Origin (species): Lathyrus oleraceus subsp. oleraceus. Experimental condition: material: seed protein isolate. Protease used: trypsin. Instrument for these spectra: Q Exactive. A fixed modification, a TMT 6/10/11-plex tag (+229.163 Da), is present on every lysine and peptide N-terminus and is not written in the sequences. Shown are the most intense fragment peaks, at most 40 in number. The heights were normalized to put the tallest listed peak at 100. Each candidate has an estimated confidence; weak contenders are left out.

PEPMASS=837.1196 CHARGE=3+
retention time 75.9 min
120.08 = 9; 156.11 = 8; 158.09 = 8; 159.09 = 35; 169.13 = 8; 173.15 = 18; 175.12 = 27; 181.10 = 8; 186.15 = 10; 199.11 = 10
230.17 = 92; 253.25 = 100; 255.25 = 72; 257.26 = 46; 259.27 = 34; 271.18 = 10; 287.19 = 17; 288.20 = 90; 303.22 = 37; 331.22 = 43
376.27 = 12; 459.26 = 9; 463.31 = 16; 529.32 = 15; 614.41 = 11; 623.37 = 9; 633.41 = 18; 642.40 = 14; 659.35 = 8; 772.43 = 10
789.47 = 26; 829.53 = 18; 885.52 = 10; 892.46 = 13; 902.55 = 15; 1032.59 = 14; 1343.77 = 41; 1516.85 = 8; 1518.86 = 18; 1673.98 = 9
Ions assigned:
y1 +K: 376.27
y2 +S: 463.31
y4 +GI: 633.41
y6 +PV: 829.53
b8: 892.46
imm(W): 159.09
cleaved tag: 230.17
First choice: SLGSSSSGWSWISEPVGISK
ID confidence: strong
Other possibilities: none close
PTMs: only the fixed ones | Monoisotopic mass: 2508.3266 Da | Cleavages seen: 5 of 19 | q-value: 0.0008 | Organism: Pisum sativum | Precursor neutral mass: 2508.337 Da | Peptide ends: one end was not made by the enzyme | Order not fixed by the main ion series: S1-G8, W9-E14, P15-V16, G17-I18